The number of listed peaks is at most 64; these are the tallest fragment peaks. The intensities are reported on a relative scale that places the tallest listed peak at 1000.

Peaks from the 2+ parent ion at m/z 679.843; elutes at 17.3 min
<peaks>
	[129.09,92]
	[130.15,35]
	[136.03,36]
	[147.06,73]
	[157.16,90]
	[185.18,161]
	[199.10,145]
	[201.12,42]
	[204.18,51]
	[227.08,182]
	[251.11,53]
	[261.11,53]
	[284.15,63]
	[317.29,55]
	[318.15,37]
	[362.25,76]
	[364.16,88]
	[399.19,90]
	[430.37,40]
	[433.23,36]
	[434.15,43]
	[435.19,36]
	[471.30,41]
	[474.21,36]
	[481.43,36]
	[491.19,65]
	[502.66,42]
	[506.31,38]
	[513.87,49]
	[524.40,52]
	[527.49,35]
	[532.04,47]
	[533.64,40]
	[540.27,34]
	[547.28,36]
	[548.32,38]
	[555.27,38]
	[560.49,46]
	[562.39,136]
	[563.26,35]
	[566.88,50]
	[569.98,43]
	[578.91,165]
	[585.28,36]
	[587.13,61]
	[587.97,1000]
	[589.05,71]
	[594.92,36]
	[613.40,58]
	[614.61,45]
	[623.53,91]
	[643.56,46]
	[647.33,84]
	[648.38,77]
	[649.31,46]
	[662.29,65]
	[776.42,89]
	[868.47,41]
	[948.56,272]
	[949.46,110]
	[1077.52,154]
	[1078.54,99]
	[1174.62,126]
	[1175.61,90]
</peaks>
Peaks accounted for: 587.97 [y11++]; 948.56 [y9]; 578.91 [y11-H2O++]; 185.18 [b2]; 1077.52 [y10]; 562.39 [y5]; 1174.62 [y11]; 949.46 [y9 iso1]; 1078.54 [y10 iso1]; 129.09 [y1-H2O]; 623.53 [y12++]; 157.16 [a2]; 1175.61 [y11 iso1]; 776.42 [y7]; 362.25 [y3]; 147.06 [y1]; 491.19 [y4]; 261.11 [y2]; 868.47 [b9]; 555.27 [a6]; 474.21 [y4-NH3]; 563.26 [y5 iso1]
Best hit: IAPEGDTLAETNK (99%)
Intensity explained: 58% | Organism: Ruminiclostridium cellulolyticum | Termini: one end was not made by the enzyme

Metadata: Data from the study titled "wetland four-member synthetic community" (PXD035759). A four-species synthetic wetland community (cellulolytic fermenter, sulfate reducer, hydrogenotrophic and acetoclastic methanogens) was grown on cellulose for 7 days, with or without daily sulfate addition, to study cross-feeding and the response to sulfate intrusion. Cell pellets lysed in SDS/DTT buffer at 60 °C, TCA/acetone precipitation, filter-aided sample preparation with Trypsin/LysC digestion; 2D-LC-MS/MS, label-free, on an Orbitrap instrument. Sample details: organism: Ruminiclostridium cellulolyticum + Desulfovibrio vulgaris + Methanospirillum hungatei + Methanosaeta concilii; strain: H10 + Hildenborough + JF-1 + GP6; material: cells (quad-culture cell pellet); medium: modified VM medium with 10 g/L cellulose. Protein digestion was performed with trypsin. The mass spectrometer used was LTQ Orbitrap Elite, with HCD as the fragmentation method. Fragments were measured at unit resolution, so match them within 0.5 m/z.